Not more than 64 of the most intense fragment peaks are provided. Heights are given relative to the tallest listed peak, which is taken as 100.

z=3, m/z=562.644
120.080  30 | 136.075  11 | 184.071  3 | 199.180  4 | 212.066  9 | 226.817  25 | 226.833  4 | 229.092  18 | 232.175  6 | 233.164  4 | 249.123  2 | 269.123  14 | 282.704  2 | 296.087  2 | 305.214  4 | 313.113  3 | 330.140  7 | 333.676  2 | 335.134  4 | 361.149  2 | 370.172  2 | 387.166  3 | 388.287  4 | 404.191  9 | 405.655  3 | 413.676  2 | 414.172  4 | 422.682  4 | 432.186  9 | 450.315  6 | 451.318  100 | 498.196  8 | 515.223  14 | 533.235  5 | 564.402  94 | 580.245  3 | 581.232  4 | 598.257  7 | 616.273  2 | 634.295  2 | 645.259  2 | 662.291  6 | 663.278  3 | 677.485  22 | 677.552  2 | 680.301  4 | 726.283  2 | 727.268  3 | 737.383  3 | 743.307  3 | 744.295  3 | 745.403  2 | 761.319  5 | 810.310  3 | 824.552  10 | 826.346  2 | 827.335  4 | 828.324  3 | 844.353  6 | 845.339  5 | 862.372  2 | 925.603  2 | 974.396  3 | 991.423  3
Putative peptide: NNTPGNYTFILK[+304.2071], probability 99%
Modifications: a TMTpro tag on K12
Molecular formula: C71[13C]7H121N17[15N]2O22
Calculated monoisotopic mass: 1684.9109 Da
Share of listed intensity explained: 73%
Residues whose order the peaks leave open: P4-N6
Labelled peaks: y1 at 451.318, y2 at 564.402, y2²⁺ at 282.704, y3 at 677.485, y4 at 824.552, y5 at 925.603, b2 at 229.092, b3 at 330.140, b6 at 598.257, b7 at 761.319, b8 at 862.372, b2-NH3 at 212.066, b3-NH3 at 313.113, b6-H2O at 580.245, b6-NH3 at 581.232, b7-H2O at 743.307, b7-NH3 at 744.295, b8-H2O at 844.353, b8-NH3 at 845.339, b9-H2O at 991.423, int. TF at 249.123, int. PGN at 269.123, int. GNY at 335.134, int. NTPG at 370.172, int. PGNY at 432.186, int. PGNYT at 533.235, int. PGNYTF at 680.301, imm. F at 120.080, imm. Y at 136.075, tag ion at 305.214

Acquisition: The protein sample was treated with trypsin for digestion. The measurements were made on Orbitrap Fusion Lumos.